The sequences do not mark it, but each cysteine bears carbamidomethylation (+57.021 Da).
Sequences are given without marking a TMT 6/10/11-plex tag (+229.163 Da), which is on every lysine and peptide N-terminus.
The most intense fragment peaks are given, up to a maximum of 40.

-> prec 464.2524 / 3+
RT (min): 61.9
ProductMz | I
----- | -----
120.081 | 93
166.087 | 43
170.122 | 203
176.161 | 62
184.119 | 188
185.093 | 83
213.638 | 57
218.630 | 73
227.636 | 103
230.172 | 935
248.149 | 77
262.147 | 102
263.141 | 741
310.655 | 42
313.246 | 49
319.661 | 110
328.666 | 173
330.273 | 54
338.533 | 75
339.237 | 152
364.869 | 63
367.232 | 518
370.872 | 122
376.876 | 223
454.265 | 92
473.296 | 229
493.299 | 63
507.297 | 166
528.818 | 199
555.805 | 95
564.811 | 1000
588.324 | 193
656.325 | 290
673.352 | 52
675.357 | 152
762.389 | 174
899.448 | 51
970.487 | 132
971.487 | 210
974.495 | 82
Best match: HSSDKDPF
Confidence: 0.99
PTMs: only the fixed ones | Theoretical neutral mass: 1389.7294 Da | Precursor error: +4.3 ppm | Intensity explained: 72% | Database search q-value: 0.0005 | From protein: Elongation factor G (fusA, B8G1W3) | Taxon: Desulfitobacterium hafniense | Specificity: one end was not made by the enzyme
Fragment assignments: b6^2 = 564.811; intact tag = 230.172; y2 = 263.141; b1 = 367.232; b4 = 656.325; internal DK = 473.296; internal DKD = 588.324; b1^2 = 184.119; b4^2 = 328.666; b5^2 = 507.297; a1 = 339.237; internal SDKD = 675.357; b4-H2O^2 = 319.661; b2^2 = 227.636; b3-H2O^2 = 262.147; b6-H2O^2 = 555.805; immonium F = 120.081; b2 = 454.265; b2-H2O^2 = 218.630; y1 = 166.087

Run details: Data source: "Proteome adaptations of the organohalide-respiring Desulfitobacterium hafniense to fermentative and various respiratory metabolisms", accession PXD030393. Species: Desulfitobacterium hafniense DCB-2. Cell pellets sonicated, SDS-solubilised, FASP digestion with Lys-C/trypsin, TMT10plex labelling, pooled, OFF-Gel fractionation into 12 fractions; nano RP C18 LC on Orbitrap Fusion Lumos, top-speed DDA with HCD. Conditions of this sample: strain: DCB-2; material: cells; extract: OFF-Gel peptide fraction; fraction: 03. The protease here was trypsin. Instrument: Orbitrap Fusion Lumos; fragmentation: HCD.